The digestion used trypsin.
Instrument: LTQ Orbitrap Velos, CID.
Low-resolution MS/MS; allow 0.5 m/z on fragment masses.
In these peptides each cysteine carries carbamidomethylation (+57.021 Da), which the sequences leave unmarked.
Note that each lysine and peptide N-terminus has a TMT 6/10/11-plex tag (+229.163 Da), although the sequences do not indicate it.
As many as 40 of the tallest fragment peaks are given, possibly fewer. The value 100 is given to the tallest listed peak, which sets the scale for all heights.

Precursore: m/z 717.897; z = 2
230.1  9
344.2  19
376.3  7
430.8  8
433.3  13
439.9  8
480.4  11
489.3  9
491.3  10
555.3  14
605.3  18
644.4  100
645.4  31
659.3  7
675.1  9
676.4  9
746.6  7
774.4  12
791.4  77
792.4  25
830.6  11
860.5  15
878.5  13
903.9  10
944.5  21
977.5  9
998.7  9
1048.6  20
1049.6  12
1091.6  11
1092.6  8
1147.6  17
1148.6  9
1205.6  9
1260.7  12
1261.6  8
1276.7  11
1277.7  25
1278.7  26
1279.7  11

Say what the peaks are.
644.4 y(6); 830.6 y(8) +AD; 944.5 y(9) +N; 1091.6 y(10) +F; 344.2 b(1) +N; 491.3 b(2) +F; 605.3 b(3) +N; 676.4 b(4) +A; 791.4 b(5) +D; 878.5 b(6) +S; 977.5 b(7) +V; 1048.6 b(8) +A; 1147.6 b(9) +V; 1260.7 b(10) +L; 659.3 b(4)-NH3; 774.4 b(5)-NH3; 860.5 b(6)-H2O; 645.4 y(6) 13C; 792.4 b(5) 13C; 1049.6 b(8) 13C; 1092.6 y(10) 13C; 1148.6 b(9) 13C; 1261.6 b(10) 13C

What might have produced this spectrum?
* NFNADSVAVLR (0.99)

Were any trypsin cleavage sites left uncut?
None.

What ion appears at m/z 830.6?
mz=830.6; ion=y(8); description=the last 8 residues (ADSVAVLR), charge 1+

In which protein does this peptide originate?
Uncharacterized protein (PECAL_2P09110, A0A8J2WZC3), residues 207 to 217.